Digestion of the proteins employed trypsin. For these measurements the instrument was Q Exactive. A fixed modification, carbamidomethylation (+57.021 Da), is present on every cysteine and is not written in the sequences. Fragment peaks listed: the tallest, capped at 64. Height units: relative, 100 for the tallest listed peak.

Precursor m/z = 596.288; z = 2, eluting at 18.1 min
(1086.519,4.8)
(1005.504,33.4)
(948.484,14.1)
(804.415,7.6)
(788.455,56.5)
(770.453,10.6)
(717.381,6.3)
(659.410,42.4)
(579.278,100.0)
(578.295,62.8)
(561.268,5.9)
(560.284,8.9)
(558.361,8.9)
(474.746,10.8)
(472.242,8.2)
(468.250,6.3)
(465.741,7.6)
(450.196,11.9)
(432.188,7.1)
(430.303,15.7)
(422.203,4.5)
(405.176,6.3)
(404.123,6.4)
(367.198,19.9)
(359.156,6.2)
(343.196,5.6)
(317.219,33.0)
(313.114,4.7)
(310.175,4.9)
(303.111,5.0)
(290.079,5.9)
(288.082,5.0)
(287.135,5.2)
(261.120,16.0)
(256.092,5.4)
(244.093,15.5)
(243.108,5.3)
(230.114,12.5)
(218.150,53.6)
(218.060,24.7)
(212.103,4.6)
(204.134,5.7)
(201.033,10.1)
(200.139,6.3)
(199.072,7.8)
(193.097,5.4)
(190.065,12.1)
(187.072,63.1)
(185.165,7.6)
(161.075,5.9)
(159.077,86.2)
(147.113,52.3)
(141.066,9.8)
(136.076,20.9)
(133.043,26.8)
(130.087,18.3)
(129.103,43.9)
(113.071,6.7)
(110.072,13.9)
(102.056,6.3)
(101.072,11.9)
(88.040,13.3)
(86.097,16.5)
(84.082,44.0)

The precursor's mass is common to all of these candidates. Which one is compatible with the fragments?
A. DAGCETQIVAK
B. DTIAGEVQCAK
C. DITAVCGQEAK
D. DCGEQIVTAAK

Answer A: DAGCETQIVAK. b and y ions matched in the spectrum: 13 for A, 2 for B, 2 for C and 2 for D.

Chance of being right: 0.99
Interpreted peaks:
Imm-K-NH3 84.082
Imm-L/I 86.097
a1 88.040
Imm-Q 101.072
Imm-E 102.056
y1-H2O 129.103
y1-NH3 130.087
Imm-C(cam) 133.043
y1 147.113
a2 159.077
b2 187.072
int. GC-CO 190.065
y2-H2O 200.139
int. TQ-H2O 212.103
int. GC 218.060
y2 218.150
int. TQ 230.114
b3 244.093
int. CE 290.079
y3 317.219
int. TQI 343.196
int. ETQ 359.156
b4 404.123
y4 430.303
y8-H2O^2+ 465.741
int. ETQI 472.242
y8^2+ 474.746
y5 558.361
y6 659.410
y7 788.455
y8 948.484
y9 1005.504